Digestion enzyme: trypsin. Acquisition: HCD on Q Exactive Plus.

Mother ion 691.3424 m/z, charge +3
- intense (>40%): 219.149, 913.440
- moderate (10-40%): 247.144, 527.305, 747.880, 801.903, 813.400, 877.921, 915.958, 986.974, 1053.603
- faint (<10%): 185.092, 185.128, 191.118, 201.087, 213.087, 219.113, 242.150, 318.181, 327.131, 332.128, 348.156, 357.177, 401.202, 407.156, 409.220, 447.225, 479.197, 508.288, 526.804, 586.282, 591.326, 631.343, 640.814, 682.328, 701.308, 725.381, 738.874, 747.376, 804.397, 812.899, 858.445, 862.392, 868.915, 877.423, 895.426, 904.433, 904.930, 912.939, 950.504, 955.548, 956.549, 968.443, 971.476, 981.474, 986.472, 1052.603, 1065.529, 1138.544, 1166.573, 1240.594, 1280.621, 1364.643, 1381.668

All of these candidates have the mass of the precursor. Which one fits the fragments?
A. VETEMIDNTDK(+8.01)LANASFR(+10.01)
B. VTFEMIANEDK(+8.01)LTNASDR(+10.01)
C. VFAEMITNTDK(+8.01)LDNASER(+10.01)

C, which is VFAEMITNTDK(+8.01)LDNASER(+10.01). Matched ions (b and y): 2 for A, 5 for B and 18 for C.

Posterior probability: 0.99
Peak identities: 913.440 y16^2 | 219.149 a2 | 813.400 y14^2 | 247.144 b2 | 877.921 y15^2 | 986.974 y17^2 | 747.880 y13^2 | 1381.668 y12 | 586.282 y5 | 318.181 b3 | 904.930 y16-NH3^2 | 332.128 AEM internal | 701.308 y6 | 201.087 AE internal | 904.433 y16-H2O^2 | 868.915 y15-H2O^2 | 640.814 y11^2 | 950.504 y8 | 1065.529 y9 | 1280.621 y11 | 185.128 y1 | 1166.573 y10 | 348.156 FAE internal | 682.328 y12-H2O^2 | 447.225 b4 | 219.113 FA internal | 479.197 FAEM internal | 804.397 y14-H2O^2 | 401.202 y3 | 738.874 y13-H2O^2 | 191.118 FA-CO internal | 1364.643 y12-NH3